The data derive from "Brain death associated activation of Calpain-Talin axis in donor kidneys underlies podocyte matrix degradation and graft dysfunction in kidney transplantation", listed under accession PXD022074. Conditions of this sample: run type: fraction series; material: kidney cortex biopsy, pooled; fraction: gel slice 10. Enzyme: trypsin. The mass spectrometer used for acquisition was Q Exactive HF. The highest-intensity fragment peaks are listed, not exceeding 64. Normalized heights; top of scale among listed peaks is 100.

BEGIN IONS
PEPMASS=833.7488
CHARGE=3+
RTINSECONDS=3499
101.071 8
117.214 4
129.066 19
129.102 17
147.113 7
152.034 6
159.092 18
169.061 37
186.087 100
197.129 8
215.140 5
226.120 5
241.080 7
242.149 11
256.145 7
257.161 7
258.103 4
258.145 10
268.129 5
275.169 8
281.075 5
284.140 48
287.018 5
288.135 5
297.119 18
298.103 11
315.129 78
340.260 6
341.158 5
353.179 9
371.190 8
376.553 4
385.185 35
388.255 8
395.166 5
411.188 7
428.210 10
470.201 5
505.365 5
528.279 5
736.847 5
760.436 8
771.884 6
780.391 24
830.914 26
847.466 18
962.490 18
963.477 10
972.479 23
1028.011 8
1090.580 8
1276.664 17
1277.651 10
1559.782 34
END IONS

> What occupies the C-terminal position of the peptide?
K (lysine).

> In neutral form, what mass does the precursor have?
The neutral mass is 2498.225 Da, from (m/z − 1.00728) × 3.

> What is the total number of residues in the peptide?
The peptide is 21 residues long.

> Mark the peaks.
y1 147.113, y2 275.169, y3 388.255, y6 760.436, y7 847.466, y8 962.490, y9 1090.580, y10 1276.664, y13 1559.782, y13^2+ 780.391, y14^2+ 830.914, y16^2+ 972.479, b2 186.087, b3 315.129, b4 428.210, y1-H2O 129.102, y2-H2O 257.161, y2-NH3 258.145, y13-NH3^2+ 771.884, y16-H2O^2+ 963.477, y17-NH3^2+ 1028.011, b2-NH3 169.061, b3-H2O 297.119, b3-NH3 298.103, b4-NH3 411.188, LQ internal 242.149, PW-CO internal 256.145, PW internal 284.140, WT internal 288.135, QEL-H2O internal 353.179, QEL internal 371.190, PWT internal 385.185, PADW internal 470.201, immonium Q 101.071, immonium W 159.092

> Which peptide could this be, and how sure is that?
{"GQELQPWTPADWKDSPQFLQK": "99%"}

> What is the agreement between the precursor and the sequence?
The computed m/z is 833.7483; the error is therefore +0.6 ppm.

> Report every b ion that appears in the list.
b2, b3 and b4.

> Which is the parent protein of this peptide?
Trehalase (TREH, O43280), residues 98 to 118.

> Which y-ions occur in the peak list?
y1, y2, y3, y6, y7, y8, y9, y10, y13, y14 and y16.